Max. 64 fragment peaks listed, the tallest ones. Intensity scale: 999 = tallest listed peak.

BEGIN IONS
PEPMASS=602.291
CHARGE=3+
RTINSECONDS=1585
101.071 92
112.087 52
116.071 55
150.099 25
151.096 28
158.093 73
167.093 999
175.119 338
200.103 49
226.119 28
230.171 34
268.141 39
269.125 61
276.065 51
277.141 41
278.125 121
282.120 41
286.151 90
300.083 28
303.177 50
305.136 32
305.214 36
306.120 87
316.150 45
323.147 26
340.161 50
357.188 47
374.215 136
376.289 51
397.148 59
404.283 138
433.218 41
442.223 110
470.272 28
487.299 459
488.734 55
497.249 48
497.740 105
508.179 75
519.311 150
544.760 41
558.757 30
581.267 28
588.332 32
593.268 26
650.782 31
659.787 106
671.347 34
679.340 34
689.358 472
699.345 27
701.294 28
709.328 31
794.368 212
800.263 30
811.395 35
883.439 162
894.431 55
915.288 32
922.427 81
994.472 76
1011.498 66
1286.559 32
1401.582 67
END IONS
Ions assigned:
  689.36 y6
  487.30 y4
  175.12 y1
  794.37 b4
  883.44 y7
  519.31 b2
  404.28 b1
  374.22 y3
  442.22 y7^2
  659.79 b8^2
  497.74 y8-17^2
  101.07 immonium Q
  286.15 y2-17
  922.43 b5
  994.47 y8-17
  158.09 y1-17
  1401.58 y11
  1011.50 y8
  397.15 int H(+57.02)SD
  894.43 a5
  112.09 immonium R-17
  376.29 a1
  276.07 int DC(+57.02)
  303.18 y2
  200.10 int AQ
  497.25 y8-18^2
  357.19 y3-17
  316.15 int SDI
  433.22 y7-18^2
  282.12 int H(+57.02)S
  305.21 tag ion
  679.34 b3
  671.35 y6-18
  1286.56 y10
  650.78 b8-18^2
  558.76 b6^2
  701.29 y11^2
  470.27 y4-17
  323.15 int QH(+57.02)
  593.27 b7-18^2
Call: (+304.21)-VDC(+57.02)DQH(+57.02)SDIAQR (90%)
Mods: a TMTpro tag on the N-terminus, carbamidomethylation on C3 and carbamidomethylation on H6 | Formula: C66[13C]7H118N22[15N]2O27S | Calculated monoisotopic mass: 1803.8495 Da | Matched intensity: 66% | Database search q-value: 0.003 | Source protein: Endoplasmic reticulum resident protein 44 (ERP44, Q9BS26) | Residues: 90-101 | Species: Homo sapiens | Neutral mass: 1803.851 Da | Residues the ladder does not order: S7-D8

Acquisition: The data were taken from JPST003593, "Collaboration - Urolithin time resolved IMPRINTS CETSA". Sampled organism(s): Homo sapiens. Sample details: strain: HEK293; material: cells; fraction: 18. The proteins were cleaved with trypsin. Spectra were acquired by HCD fragmentation; the instrument was Q Exactive.